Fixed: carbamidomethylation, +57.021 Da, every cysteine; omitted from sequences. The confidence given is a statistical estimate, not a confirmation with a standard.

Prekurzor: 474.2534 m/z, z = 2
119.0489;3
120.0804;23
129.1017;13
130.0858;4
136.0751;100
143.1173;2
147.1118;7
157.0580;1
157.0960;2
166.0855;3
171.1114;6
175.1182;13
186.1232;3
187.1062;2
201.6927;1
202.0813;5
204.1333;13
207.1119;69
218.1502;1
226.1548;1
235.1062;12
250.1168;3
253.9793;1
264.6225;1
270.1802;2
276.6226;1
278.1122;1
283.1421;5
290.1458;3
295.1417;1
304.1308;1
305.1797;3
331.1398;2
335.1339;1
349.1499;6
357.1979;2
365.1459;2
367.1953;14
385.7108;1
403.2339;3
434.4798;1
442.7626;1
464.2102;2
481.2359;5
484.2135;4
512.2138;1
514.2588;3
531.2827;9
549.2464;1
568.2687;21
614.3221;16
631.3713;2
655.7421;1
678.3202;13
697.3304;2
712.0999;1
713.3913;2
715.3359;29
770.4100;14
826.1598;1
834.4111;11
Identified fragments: 175.1182 (y1 +R), 290.1458 (y2 +D), 403.2339 (y3 +L), 531.2827 (y4 +Q), 678.3202 (y5 +M(ox)), 834.4111 (y7 +GV), 171.1114 (b2 +LG), 270.1802 (b3 +V), 514.2588 (y4-NH3), 614.3221 (y5-CH4SO), 713.3913 (y6-CH4SO), 770.4100 (y7-CH4SO), 143.1173 (a2)
Putative peptide: LGVM(ox)QLDR
Confidence: 0.90
Also possible: -
Chemical formula: C39H70N12O13S; Calculated monoisotopic mass: 946.4906 Da; Precursor error: +1.7 ppm; Backbone bonds with an ion: 7 of 7; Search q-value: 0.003; Order not shown by the fragments: none

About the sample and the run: Proteins were proteolysed with trypsin. Instrument for these spectra: Q Exactive. Fragment peaks have been charge-reduced to 1+ wherever their charge could be determined.